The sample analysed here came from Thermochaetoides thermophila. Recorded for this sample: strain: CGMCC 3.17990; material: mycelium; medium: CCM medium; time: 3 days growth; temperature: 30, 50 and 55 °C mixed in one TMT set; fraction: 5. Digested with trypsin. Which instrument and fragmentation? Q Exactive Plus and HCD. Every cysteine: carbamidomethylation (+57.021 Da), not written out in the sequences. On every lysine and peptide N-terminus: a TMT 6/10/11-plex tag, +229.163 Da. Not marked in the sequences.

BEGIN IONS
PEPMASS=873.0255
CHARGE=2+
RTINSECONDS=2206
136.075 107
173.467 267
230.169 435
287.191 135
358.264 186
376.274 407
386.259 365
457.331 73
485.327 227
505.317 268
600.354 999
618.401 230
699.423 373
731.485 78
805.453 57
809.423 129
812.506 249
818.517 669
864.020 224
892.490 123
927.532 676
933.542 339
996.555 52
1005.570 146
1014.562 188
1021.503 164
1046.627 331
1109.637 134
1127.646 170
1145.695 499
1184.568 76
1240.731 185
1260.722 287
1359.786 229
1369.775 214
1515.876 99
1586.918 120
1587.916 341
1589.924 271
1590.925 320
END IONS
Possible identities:
* GVVDVIDSLLEK | 99%
Formula: C73[13C]8H139N15[15N]2O24; Precursor mass error: -1.3 ppm; Intensity explained: 79%; Cleavages seen: 11 of 11; Protein: Exosome complex exonuclease rrp6-like protein (CTHT_0016380, G0S289); Residues: 90-101; Residues the ladder does not order: none
Interpreted peaks:
ion	m/z
whole tag	230.169
b1	287.191
a2	358.264
y1	376.274
b2	386.259
a3	457.331
b3	485.327
y2	505.317
b4	600.354
y3	618.401
b5	699.423
y4	731.485
b6	812.506
y5	818.517
p-H2O^2	864.020
b7	927.532
y6	933.542
b8-H2O	996.555
b8	1014.562
y7	1046.627
b9-H2O	1109.637
b9	1127.646
y8	1145.695
b10	1240.731
y9	1260.722
y10	1359.786
b11	1369.775
Probably co-isolated: TETFTPDYIAQIISSYPGLIR (3+), giving y7 805.453, b5 809.423, y8 892.490, y9 1005.570, b7 1021.503, b8 1184.568